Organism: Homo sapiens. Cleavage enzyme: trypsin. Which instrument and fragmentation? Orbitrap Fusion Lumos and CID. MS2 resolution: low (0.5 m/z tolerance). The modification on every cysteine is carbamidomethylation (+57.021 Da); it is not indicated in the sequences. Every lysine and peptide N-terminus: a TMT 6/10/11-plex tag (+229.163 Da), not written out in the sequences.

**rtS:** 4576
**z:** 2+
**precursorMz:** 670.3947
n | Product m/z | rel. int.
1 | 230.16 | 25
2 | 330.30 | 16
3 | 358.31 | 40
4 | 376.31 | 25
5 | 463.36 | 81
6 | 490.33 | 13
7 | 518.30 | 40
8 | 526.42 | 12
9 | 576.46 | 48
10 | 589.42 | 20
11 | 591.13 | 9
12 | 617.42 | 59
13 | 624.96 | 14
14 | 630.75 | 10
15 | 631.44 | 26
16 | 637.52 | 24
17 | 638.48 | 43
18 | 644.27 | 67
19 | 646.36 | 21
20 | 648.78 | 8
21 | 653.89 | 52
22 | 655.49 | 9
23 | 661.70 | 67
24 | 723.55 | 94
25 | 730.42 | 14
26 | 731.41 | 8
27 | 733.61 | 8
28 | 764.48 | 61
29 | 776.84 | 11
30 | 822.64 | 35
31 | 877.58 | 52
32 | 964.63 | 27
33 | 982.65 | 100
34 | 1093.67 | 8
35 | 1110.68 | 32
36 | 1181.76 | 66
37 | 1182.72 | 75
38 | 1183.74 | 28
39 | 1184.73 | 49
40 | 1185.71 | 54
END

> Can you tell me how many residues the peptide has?
Residues: 7.

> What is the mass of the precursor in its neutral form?
Multiplying (m/z − 1.00728) by 2 gives a neutral mass of 1338.775 Da.

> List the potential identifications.
QCVFISK
Posterior probability: 99%

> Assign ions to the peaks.
a1 = 330.30; b1 = 358.31; y1 = 376.31; y2 = 463.36; a2 = 490.33; b2 = 518.30; y3 = 576.46; a3 = 589.42; b3 = 617.42; prec-H2O++ = 661.70; y4 = 723.55; b4 = 764.48; y5 = 822.64; b5 = 877.58; b6 = 964.63; y6 = 982.65